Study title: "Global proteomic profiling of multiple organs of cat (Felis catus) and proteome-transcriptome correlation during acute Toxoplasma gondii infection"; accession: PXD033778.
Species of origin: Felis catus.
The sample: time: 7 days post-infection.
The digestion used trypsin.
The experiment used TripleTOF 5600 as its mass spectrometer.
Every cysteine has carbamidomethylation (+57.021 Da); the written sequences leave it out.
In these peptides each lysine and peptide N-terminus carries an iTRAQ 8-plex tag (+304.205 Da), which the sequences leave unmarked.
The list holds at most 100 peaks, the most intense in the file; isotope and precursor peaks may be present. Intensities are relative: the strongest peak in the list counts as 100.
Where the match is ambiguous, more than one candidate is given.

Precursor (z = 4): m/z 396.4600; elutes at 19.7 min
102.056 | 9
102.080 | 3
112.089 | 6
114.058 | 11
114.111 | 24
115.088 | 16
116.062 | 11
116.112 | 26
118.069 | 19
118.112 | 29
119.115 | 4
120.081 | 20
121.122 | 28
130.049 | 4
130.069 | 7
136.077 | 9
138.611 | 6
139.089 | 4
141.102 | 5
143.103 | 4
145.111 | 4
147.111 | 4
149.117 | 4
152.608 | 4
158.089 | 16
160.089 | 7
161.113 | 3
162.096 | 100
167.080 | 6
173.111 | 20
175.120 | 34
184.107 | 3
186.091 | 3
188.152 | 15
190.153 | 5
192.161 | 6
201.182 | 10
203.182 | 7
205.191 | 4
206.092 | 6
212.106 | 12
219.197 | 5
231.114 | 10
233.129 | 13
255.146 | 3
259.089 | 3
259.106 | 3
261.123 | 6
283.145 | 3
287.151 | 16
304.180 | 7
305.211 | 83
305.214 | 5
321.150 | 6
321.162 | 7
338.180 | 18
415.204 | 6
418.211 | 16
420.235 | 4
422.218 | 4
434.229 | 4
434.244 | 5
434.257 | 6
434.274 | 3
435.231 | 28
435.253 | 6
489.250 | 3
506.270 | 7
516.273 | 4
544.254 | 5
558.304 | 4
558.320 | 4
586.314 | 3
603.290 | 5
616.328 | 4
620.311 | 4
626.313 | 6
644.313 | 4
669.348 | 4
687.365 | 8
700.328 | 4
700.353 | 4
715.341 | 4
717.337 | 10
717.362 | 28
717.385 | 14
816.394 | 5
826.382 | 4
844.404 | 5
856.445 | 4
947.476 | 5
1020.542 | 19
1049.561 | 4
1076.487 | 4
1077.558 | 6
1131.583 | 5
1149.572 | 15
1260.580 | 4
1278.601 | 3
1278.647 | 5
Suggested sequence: EEFRPNAPYR, probability 0.99
Modified residues: only the fixed ones
Formula: C64[13C]7H107N20[15N]O20
Matched intensity: 42%
Bond coverage: 8 of 9
From protein: 4-aminobutyrate aminotransferase, mitochondrial (ABAT, A0ABI7WPM3)
Order not shown by the fragments: F3-R4
Fragment matches: {"114.11": "tag reporter", "116.11": "tag reporter", "118.11": "tag reporter", "119.12": "tag reporter", "121.12": "tag reporter", "136.08": "imm(Y)", "158.09": "y1-NH3", "175.12": "y1", "305.21": "tag ion", "321.15": "y2-NH3", "338.18": "y2", "418.21": "y3-NH3", "434.26": "b1", "435.23": "y3", "489.25": "y4-NH3", "506.27": "y4", "603.29": "y5-NH3", "620.31": "y5", "700.33": "y6-NH3", "717.36": "y6", "856.45": "y7-NH3", "1020.54": "y8", "1049.56": "a6", "1077.56": "b6", "1149.57": "y9"}